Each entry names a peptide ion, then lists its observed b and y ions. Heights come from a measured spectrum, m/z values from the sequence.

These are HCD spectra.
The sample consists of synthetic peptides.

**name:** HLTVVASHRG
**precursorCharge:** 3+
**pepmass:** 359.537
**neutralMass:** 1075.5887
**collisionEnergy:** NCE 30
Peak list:
185.103|0.11 y3++
228.619|0.13 y4++
232.140|0.06 y2
251.150|0.51 b2
264.138|0.08 y5++
313.672|0.02 y6++
352.198|0.31 b3
369.199|0.22 y3
451.266|0.51 b4
456.231|0.69 y4
527.268|1.00 y5
550.335|0.12 b5
621.372|0.02 b6
626.337|0.17 y6
725.405|0.02 y7
END

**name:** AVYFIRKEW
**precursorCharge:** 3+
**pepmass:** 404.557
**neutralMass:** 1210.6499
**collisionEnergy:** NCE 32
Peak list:
171.113|0.18 b2
205.097|0.27 y1
366.214|0.06 y5++
439.748|0.43 y6++
462.235|0.10 y3
521.279|0.63 y7++
570.814|0.04 y8++
618.336|0.29 y4
731.420|1.00 y5
878.488|1.00 y6
1041.552|0.12 y7
END

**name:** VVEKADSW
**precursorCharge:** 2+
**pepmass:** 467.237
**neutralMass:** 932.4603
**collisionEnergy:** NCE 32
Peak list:
199.144|0.28 b2
205.097|0.27 y1
292.129|0.19 y2
328.187|0.01 b3
417.703|0.02 y7++
456.282|0.01 b4
478.193|0.06 y4
527.319|0.05 b5
606.288|0.27 y5
642.346|0.06 b6
729.378|0.06 b7
735.331|1.00 y6
834.399|0.41 y7
END

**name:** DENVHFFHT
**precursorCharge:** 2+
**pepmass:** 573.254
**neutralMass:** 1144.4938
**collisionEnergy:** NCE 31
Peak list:
120.066|0.24 y1
245.077|0.89 b2
257.124|0.53 y2
344.664|0.22 y5++
359.120|0.98 b3
404.193|0.35 y3
451.219|0.21 y7++
458.188|0.14 b4
513.725|0.30 b8++
551.261|0.40 y4
595.247|0.34 b5
688.320|1.00 y5
742.315|0.58 b6
787.389|0.16 y6
889.384|0.41 b7
901.432|0.24 y7
END

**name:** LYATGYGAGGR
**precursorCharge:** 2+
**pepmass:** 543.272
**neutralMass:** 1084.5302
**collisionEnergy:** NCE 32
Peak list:
175.119|0.02 y1
277.155|0.40 b2
289.162|0.04 y3
348.192|0.08 b3
360.199|0.07 y4
369.680|0.01 y8++
417.220|0.21 y5
449.239|0.01 b4
580.284|0.12 y6
637.305|0.40 y7
738.353|0.50 y8
809.390|1.00 y9
972.453|0.15 y10
END

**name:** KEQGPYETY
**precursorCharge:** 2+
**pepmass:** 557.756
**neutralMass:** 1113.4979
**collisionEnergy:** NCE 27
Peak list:
182.081|1.00 y1
258.145|0.04 b2
270.642|0.01 b5++
283.129|0.85 y2
352.174|0.02 b6++
386.203|0.15 b3
412.171|0.04 y3
416.695|0.08 b7++
443.225|0.07 b4
467.219|0.12 b8++
575.235|0.06 y4
672.288|0.04 y5
703.341|0.33 b6
729.309|0.06 y6
832.384|0.78 b7
857.368|0.02 y7
933.431|0.47 b8
END

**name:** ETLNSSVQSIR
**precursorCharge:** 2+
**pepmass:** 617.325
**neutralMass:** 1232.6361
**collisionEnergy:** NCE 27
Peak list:
175.119|0.18 y1
231.098|0.22 b2
288.203|0.07 y2
344.182|0.05 b3
375.235|0.35 y3
445.738|0.05 y8++
458.225|0.05 b4
502.280|0.20 y9++
503.294|0.46 y4
545.257|0.03 b5
552.804|0.04 y10++
602.362|0.41 y5
632.289|0.01 b6
689.394|0.75 y6
731.357|0.02 b7
776.426|0.99 y7
890.469|1.00 y8
1003.553|0.28 y9
END

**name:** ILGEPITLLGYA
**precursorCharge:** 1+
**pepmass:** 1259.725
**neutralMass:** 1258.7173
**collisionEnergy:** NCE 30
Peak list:
227.175|0.55 b2
284.197|0.38 b3
310.140|0.06 y3
413.239|0.76 b4
423.224|0.20 y4
510.292|0.49 b5
536.308|0.17 y5
623.376|0.21 b6
637.356|0.09 y6
724.424|1.00 b7
837.508|0.65 b8
847.492|0.25 y8
950.592|0.14 b9
1007.614|0.12 b10
END

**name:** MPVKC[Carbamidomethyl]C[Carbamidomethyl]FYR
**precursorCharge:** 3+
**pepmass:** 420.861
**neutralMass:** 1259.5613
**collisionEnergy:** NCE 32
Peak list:
175.119|0.26 y1
323.144|0.01 y4++
338.182|0.19 y2
403.160|0.03 y5++
467.207|0.60 y6++
485.251|0.19 y3
516.741|0.25 y7++
565.268|0.20 y8++
645.281|0.32 y4
805.312|1.00 y5
933.407|0.70 y6
1032.475|0.18 y7
END